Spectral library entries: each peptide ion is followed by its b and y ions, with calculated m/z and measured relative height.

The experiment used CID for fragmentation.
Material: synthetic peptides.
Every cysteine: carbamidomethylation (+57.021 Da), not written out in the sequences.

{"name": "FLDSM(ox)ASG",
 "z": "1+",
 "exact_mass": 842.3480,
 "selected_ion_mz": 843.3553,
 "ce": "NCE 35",
 "peakList": [[376.19, 2, "b3+"], [381.14, 6, "y4+"], [463.22, 5, "b4+"], [468.18, 10, "y5+"], [583.20, 10, "y6+"], [610.25, 39, "b5+"], [681.29, 100, "b6+"], [696.29, 2, "y7+"], [768.32, 80, "b7+"]]}

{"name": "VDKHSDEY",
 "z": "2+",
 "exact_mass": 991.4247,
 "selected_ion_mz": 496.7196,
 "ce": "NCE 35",
 "peakList": [[182.08, 26, "y1+"], [215.10, 12, "b2+"], [240.63, 5, "b4++"], [284.15, 2, "b5++"], [311.12, 3, "y2+"], [341.66, 14, "b6++"], [389.67, 100, "y6++"], [406.18, 76, "b7++"], [426.15, 2, "y3+"], [447.19, 42, "y7++"], [480.26, 32, "b4+"], [513.18, 4, "y4+"], [567.29, 12, "b5+"], [650.24, 13, "y5+"], [682.32, 48, "b6+"], [778.34, 30, "y6+"], [811.36, 40, "b7+"], [893.36, 8, "y7+"]]}

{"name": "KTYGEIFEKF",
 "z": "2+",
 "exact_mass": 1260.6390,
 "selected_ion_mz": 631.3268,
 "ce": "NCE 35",
 "peakList": [[230.15, 3, "b2+"], [294.18, 16, "y2+"], [393.21, 2, "b3+"], [423.22, 6, "y3+"], [450.23, 1, "b4+"], [516.76, 1, "y8++"], [548.79, 12, "b9++"], [570.29, 14, "y4+"], [579.28, 14, "b5+"], [683.38, 11, "y5+"], [692.36, 26, "b6+"], [812.42, 3, "y6+"], [839.43, 32, "b7+"], [869.44, 15, "y7+"], [968.47, 100, "b8+"], [1032.50, 33, "y8+"], [1096.57, 17, "b9+"], [1133.55, 55, "y9+"]]}

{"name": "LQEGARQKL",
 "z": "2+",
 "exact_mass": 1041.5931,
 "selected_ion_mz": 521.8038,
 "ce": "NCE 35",
 "peakList": [[242.15, 42, "b2+"], [260.20, 3, "y2+"], [328.18, 1, "b6++"], [371.19, 14, "b3+"], [388.26, 3, "y3+"], [392.21, 2, "b7++"], [401.23, 14, "y7++"], [456.26, 100, "b8++"], [465.26, 89, "y8++"], [499.25, 11, "b5+"], [544.36, 8, "y4+"], [615.39, 4, "y5+"], [655.35, 9, "b6+"], [672.42, 39, "y6+"], [783.41, 16, "b7+"], [801.46, 89, "y7+"], [929.52, 2, "y8+"]]}

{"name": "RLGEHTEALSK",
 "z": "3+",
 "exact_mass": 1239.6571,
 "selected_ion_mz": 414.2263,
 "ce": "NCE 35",
 "peakList": [[234.14, 12, "y2+"], [297.16, 100, "b5++"], [324.68, 38, "y6++"], [347.23, 38, "y3+"], [393.21, 12, "y7++"], [447.73, 100, "b8++"], [456.26, 62, "b4+"], [457.73, 25, "y8++"], [504.27, 38, "b9++"], [547.31, 75, "y5+"], [593.32, 25, "b5+"], [648.36, 62, "y6+"]]}

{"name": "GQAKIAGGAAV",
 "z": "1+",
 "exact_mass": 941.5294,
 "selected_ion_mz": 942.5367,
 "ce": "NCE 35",
 "peakList": [[385.22, 5, "b4+"], [445.24, 1, "y6+"], [498.30, 47, "b5+"], [558.32, 4, "y7+"], [569.34, 64, "b6+"], [626.36, 16, "b7+"], [683.38, 16, "b8+"], [686.42, 11, "y8+"], [754.42, 75, "b9+"], [757.46, 13, "y9+"], [825.46, 100, "b10+"]]}

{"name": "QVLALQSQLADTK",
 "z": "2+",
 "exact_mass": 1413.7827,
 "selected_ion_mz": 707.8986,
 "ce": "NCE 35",
 "peakList": [[228.13, 5, "b2+"], [248.16, 24, "y2+"], [341.22, 14, "b3+"], [363.19, 38, "y3+"], [412.26, 19, "b4+"], [434.22, 29, "y4+"], [502.27, 5, "y9++"], [525.34, 14, "b5+"], [537.79, 5, "y10++"], [547.31, 29, "y5+"], [594.34, 19, "y11++"], [653.40, 19, "b6+"], [675.37, 24, "y6+"], [740.43, 10, "b7+"], [762.40, 100, "y7+"], [868.49, 10, "b8+"], [890.46, 90, "y8+"], [981.57, 14, "b9+"], [1003.54, 67, "y9+"], [1052.61, 29, "b10+"], [1074.58, 43, "y10+"], [1167.64, 24, "b11+"], [1187.66, 48, "y11+"], [1268.68, 5, "b12+"]]}

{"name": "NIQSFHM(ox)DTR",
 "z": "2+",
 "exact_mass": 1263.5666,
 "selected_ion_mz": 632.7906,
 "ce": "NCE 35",
 "peakList": [[228.13, 4, "b2+"], [276.17, 75, "y2+"], [356.19, 6, "b3+"], [391.19, 3, "y3+"], [443.22, 2, "b4+"], [519.23, 22, "y8++"], [538.23, 10, "y4+"], [575.77, 9, "y9++"], [675.29, 19, "y5+"], [727.35, 8, "b6+"], [822.36, 11, "y6+"], [874.39, 3, "b7+"], [909.39, 27, "y7+"], [989.41, 100, "b8+"], [1037.45, 20, "y8+"], [1090.46, 1, "b9+"]]}

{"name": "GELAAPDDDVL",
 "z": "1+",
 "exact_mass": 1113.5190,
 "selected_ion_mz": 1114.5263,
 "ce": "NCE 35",
 "peakList": [[442.23, 3, "b5+"], [539.28, 1, "b6+"], [654.31, 2, "b7+"], [673.30, 100, "y6+"], [744.34, 36, "y7+"], [769.34, 3, "b8+"], [815.38, 9, "y8+"], [884.36, 7, "b9+"], [928.46, 7, "y9+"], [983.43, 68, "b10+"]]}

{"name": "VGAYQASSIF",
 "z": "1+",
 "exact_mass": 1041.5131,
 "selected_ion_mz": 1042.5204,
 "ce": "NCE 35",
 "peakList": [[391.20, 2, "b4+"], [519.26, 13, "b5+"], [590.29, 17, "b6+"], [652.33, 8, "y6+"], [677.33, 11, "b7+"], [764.36, 19, "b8+"], [815.39, 5, "y7+"], [877.44, 100, "b9+"]]}